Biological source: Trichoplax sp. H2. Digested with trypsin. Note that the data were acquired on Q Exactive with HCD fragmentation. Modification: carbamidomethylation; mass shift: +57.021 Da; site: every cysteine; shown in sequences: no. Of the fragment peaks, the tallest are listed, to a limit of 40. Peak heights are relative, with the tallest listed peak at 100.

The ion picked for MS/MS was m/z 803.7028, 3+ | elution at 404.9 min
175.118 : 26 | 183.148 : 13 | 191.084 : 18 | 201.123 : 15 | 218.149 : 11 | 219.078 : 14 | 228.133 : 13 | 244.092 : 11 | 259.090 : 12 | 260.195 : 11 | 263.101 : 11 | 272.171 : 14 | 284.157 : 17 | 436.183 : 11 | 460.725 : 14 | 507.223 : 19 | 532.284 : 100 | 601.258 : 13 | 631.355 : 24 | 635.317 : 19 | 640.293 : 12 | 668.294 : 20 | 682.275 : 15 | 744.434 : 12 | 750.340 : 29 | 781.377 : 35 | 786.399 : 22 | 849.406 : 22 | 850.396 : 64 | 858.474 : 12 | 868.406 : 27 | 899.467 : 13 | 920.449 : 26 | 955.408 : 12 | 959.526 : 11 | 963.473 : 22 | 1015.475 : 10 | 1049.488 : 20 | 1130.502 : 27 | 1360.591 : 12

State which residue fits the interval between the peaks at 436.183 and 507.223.
Gap 71.040: alanine (A), residue mass 71.037.

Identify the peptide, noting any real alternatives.
RGFCFLSFDTEEAVDKACEK
Reliability: confident, 99%
Could also be: n/a

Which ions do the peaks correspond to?
| m/z | ion |
|---|---|
| 436.183 | y3 |
| 507.223 | y4 |
| 635.317 | y5 |
| 750.340 | y6 |
| 849.406 | y7 |
| 920.449 | y8 |
| 460.725 | y8^2 |
| 1049.488 | y9 |
| 640.293 | y11^2 |
| 668.294 | b5 |
| 781.377 | b6 |
| 868.406 | b7 |
| 1015.475 | b8 |
| 1130.502 | b9 |
| 1360.591 | b11 |
| 850.396 | b7-H2O |
| 201.123 | int. LS |
| 259.090 | int. EE |
| 263.101 | int. FD |

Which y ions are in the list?
y3, y4, y5, y6, y7, y8, y9 and y11.

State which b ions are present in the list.
b5, b6, b7, b8, b9 and b11.

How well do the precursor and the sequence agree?
By calculation the m/z is 803.6998, which means an error of +3.7 ppm.